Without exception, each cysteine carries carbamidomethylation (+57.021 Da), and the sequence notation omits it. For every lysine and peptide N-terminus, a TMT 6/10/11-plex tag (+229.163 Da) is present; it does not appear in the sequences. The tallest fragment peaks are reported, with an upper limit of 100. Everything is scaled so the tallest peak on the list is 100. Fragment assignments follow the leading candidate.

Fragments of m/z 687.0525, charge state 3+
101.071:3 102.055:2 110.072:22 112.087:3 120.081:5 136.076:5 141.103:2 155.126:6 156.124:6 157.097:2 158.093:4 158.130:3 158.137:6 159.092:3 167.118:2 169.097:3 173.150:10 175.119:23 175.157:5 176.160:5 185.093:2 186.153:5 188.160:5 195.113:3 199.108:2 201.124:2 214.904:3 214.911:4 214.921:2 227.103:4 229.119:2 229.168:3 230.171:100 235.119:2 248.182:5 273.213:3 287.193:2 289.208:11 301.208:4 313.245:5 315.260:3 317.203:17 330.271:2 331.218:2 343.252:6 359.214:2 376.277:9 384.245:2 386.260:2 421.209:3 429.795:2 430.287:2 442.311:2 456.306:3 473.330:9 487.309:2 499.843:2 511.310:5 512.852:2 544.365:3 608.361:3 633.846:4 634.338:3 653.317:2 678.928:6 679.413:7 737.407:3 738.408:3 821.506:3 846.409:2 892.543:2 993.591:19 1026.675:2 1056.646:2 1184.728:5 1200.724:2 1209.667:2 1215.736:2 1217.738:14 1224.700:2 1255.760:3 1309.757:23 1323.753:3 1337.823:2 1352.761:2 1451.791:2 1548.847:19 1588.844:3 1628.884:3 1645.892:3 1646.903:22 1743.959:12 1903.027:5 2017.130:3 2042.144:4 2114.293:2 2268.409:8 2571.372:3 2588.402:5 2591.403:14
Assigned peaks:
* 175.119 = y1+ +R
* 821.506 = y5+
* 892.543 = y6+ +A
* 993.591 = y7+ +T
* 1209.667 = y9+ +TD
* 1451.791 = y11+ +EL
* 1548.847 = y12+ +P
* 1645.892 = y13+ +P
* 317.203 = b1+ +S
* 511.310 = b3+ +PP
* 608.361 = b4+ +P
* 737.407 = b5+ +E
* 158.093 = y1-NH3+
* 1628.884 = y13-NH3+
* 289.208 = a1+
* 386.260 = a2+
* 421.209 = internal-PPPE
* 653.317 = internal-PPELTD
* 102.055 = Imm-E
* 112.087 = Imm-R-NH3
* 230.171 = intact tag
Candidate peptides:
1. SPPPELTDTATSTKR, probability 99%
Chemical formula: C83[13C]8H153N21[15N]2O30; Mass error: -0.3 ppm; Taxon: Homo sapiens; Residues the ladder does not order: T7-D8, T11-K14

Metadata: The biological source of the sample is Homo sapiens. Experimental condition: strain: iPSC line with NKX2-1 GFP and SFTPC tdTomato reporters; material: iPSC-derived alveolar epithelial type 2 cells; genotype: doxycycline-inducible KRAS G12D in AAVS1; extract: whole proteome; tmt mix: doxycycline vs vehicle. Proteins were cut into peptides with trypsin. For these measurements the instrument was Q Exactive HF-X. Fragments with a clear isotope pattern were recalculated as singly charged ions.